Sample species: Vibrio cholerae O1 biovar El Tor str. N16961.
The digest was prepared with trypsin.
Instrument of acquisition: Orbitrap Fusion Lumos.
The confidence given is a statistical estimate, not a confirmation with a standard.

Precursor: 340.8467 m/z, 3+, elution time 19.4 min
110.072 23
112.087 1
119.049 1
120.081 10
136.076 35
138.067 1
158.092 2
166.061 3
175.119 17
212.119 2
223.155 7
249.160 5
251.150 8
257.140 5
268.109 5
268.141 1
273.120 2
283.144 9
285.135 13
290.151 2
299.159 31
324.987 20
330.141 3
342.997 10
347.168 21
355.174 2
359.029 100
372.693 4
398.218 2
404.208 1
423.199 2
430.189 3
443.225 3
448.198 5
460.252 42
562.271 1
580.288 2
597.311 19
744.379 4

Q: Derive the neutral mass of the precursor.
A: Result 1019.518 Da; calc: (m/z − 1.00728) × 3.

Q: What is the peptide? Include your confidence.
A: LYFHLGDR
Assignment confidence: 0.99

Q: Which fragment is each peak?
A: 460.252 [y4+] | 136.076 [imm(Y)] | 299.159 [y5++] | 110.072 [imm(H)] | 347.168 [y3+] | 597.311 [y5+] | 175.119 [y1+] | 285.135 [int FH] | 120.081 [imm(F)] | 251.150 [int HL] | 223.155 [int HL-CO] | 448.198 [int YFH] | 257.140 [int FH-CO] | 249.160 [a2+] | 744.379 [y6+] | 372.693 [y6++] | 443.225 [y4-NH3+] | 330.141 [y3-NH3+] | 423.199 [int HLGD] | 158.092 [y1-NH3+] | 273.120 [y2-NH3+] | 580.288 [y5-NH3+] | 398.218 [int FHL] | 112.087 [imm(R-NH3)]

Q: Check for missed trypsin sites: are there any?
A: None present.

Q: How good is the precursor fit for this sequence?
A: A theoretical m/z of 340.8469 puts the error at -0.6 ppm.

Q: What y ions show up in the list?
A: y1, y3, y4, y5 and y6.